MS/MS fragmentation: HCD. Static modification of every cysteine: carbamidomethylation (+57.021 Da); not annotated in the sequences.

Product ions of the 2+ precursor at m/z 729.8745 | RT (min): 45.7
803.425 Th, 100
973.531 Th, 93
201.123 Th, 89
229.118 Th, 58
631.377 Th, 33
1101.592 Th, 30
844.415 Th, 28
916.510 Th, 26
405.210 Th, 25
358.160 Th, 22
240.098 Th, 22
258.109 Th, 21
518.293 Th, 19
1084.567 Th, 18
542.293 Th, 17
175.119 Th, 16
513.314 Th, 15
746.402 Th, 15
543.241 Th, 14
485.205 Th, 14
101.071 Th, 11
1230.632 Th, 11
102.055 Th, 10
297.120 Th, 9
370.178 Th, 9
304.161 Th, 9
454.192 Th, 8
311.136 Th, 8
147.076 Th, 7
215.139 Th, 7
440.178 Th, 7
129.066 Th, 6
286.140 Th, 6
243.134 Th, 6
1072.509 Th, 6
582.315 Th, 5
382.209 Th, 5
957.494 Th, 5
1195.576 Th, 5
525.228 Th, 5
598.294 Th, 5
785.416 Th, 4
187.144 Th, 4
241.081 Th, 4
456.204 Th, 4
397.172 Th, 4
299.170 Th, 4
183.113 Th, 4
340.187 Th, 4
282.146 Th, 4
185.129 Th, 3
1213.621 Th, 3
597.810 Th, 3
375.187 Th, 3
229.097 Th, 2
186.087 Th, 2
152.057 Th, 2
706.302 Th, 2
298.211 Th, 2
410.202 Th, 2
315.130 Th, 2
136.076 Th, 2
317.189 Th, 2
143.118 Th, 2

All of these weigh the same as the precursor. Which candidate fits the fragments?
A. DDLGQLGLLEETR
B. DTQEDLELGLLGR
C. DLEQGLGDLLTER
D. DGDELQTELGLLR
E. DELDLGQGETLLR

Choose C, DLEQGLGDLLTER. For the b and y ions, the match counts are 2 for A, 1 for B, 14 for C, 1 for D and 4 for E.

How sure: 0.99
Matched peaks:
y(1)	175.12
y(2)	304.16
y(3)	405.21
y(4)	518.29
y(5)	631.38
y(6)	746.40
y(7)	803.43
y(8)	916.51
y(9)	973.53
y(10)	1101.59
y(11)	1230.63
b(2)	229.12
b(3)	358.16
b(5)	543.24
y(7)-H2O	785.42
y(10)-NH3	1084.57
y(10)-H2O 2+	542.29
b(5)-H2O	525.23
a(2)	201.12
int QG	186.09
int LT-CO	187.14
int LT	215.14
int EQ-H2O	240.10
int LE	243.13
int EQ	258.11
int LGD	286.14
int EQG-H2O	297.12
int QGL	299.17
int EQG	315.13
imm(Q)	101.07
imm(E)	102.06